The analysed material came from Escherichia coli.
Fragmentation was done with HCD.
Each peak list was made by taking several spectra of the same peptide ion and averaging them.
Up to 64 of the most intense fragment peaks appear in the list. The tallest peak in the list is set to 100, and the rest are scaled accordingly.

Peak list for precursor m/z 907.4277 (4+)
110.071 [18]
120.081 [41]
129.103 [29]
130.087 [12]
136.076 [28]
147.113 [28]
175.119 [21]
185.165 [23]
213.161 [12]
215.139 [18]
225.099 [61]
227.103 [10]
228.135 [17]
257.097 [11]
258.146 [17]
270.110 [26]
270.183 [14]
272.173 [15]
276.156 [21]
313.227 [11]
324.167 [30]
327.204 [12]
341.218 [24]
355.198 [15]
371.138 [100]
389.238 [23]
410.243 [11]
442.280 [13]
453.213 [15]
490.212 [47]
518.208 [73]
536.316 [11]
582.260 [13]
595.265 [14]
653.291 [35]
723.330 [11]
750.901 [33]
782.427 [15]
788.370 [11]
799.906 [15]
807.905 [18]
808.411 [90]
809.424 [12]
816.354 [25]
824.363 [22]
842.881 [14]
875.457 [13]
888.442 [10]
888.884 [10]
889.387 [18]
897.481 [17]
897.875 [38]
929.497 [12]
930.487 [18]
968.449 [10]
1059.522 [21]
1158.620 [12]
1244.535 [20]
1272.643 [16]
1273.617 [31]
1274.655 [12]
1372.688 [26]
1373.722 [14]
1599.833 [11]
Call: SHVEEAYPGDILGLHN(+0.98)HGTIQIGDTFTQGEMMK - 90%
Monoisotopic mass: 3625.6817 Da
Matched intensity: 32%
Cleavages seen: 12 of 32
Source protein: Peptide chain release factor RF3 (prfC, P0A7I4)
Organism: Escherichia coli
Stretches of unproven order: S1-H2, P8-T19, I20-I22, G23-F26, G29-M32
Peak labels: 225.099 is b2+, 120.081 is immonium F, 653.291 is b6+, 324.167 is b3+, 129.103 is y1-H2O+, 136.076 is immonium Y, 147.113 is y1+, 270.110 is internal PGD, 816.354 is b7+, 824.363 is y7+, 1244.535 is y11+, 110.071 is immonium H, 799.906 is y14++, 453.213 is b4+, 595.265 is y5+, 582.260 is b5+, 130.087 is y1-NH3+, 723.330 is y6+, 788.370 is a7+, 227.103 is b4++